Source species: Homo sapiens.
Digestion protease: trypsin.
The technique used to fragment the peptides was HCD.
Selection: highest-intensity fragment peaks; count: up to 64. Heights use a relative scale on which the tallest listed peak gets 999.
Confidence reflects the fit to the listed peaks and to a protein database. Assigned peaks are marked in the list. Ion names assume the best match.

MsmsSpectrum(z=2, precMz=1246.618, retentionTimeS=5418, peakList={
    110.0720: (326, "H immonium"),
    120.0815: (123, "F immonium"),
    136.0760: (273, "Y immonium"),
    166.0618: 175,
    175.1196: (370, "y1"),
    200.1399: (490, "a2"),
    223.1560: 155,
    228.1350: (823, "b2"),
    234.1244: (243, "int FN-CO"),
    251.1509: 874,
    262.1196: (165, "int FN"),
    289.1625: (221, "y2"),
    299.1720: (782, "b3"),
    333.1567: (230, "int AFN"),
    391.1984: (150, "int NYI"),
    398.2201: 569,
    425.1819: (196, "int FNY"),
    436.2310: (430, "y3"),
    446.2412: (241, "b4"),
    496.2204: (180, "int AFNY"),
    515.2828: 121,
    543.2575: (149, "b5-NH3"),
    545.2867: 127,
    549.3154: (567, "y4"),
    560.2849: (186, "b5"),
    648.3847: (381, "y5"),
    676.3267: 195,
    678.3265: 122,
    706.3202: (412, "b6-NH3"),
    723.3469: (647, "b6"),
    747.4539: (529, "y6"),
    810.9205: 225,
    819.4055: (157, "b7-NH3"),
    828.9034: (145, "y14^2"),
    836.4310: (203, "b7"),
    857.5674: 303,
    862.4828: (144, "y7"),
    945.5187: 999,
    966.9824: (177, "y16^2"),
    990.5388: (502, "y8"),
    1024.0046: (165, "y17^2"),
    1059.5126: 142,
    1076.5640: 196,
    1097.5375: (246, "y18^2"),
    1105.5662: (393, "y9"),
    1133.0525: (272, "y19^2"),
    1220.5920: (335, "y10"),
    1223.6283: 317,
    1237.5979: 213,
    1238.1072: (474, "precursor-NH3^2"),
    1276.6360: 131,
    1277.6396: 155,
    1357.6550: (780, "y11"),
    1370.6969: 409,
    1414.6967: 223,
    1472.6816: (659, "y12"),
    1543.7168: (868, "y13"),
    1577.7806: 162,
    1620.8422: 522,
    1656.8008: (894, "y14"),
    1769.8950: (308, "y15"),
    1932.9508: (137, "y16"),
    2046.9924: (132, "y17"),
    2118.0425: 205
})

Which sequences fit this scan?
NIAFNYILADHDDQDVVLFNR
Conf.: 99%

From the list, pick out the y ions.
y1, y2, y3, y4, y5, y6, y7, y8, y9, y10, y11, y12, y13, y14, y15, y16, y17, y18 and y19.

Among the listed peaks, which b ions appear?
b2, b3, b4, b5, b6 and b7.

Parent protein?
Ubiquitin carboxyl-terminal hydrolase 34 (USP34, Q70CQ2), residues 2828 to 2848.